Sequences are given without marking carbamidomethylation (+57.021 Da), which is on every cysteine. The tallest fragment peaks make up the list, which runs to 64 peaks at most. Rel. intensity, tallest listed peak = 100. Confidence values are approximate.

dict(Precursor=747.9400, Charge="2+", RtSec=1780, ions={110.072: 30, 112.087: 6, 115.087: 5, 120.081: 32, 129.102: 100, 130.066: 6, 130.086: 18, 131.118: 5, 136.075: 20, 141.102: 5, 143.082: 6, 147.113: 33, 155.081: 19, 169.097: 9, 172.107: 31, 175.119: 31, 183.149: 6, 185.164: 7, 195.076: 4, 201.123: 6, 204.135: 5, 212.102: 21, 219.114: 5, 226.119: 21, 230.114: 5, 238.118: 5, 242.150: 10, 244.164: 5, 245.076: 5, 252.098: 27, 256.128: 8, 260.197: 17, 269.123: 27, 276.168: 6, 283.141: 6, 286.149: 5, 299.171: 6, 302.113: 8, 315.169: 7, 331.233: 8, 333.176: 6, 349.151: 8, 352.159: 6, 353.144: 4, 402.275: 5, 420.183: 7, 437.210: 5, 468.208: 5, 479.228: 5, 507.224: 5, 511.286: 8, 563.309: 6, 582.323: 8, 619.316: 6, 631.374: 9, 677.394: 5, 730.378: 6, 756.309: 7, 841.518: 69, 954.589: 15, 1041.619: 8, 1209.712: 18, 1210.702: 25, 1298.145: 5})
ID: (carb)-KNPASLPLTQAALK
P(correct): 90%
Monoisotopic mass: 1493.8566 Da; Share of listed intensity explained: 48%; Backbone bonds with an ion: 10 of 13; Observed mass: 1493.865 Da; Residues the ladder does not order: P3-A4, P7-L8, T9-Q10
Peak identities: 147.113 -> y1, 260.197 -> y2, 331.233 -> y3, 402.275 -> y4, 631.374 -> y6, 841.518 -> y8, 954.589 -> y9, 1041.619 -> y10, 1209.712 -> y12, 172.107 -> b1, 286.149 -> b2, 129.102 -> y1-H2O, 130.086 -> y1-NH3, 269.123 -> b2-NH3, 437.210 -> b4-NH3, 238.118 -> internal PAS-H2O, 256.128 -> internal PAS, 283.141 -> internal NPA, 511.286 -> internal PLTQA, 582.323 -> internal PLTQAA

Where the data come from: This one is from Homo sapiens. For digestion, trypsin was used. Fragmentation: HCD.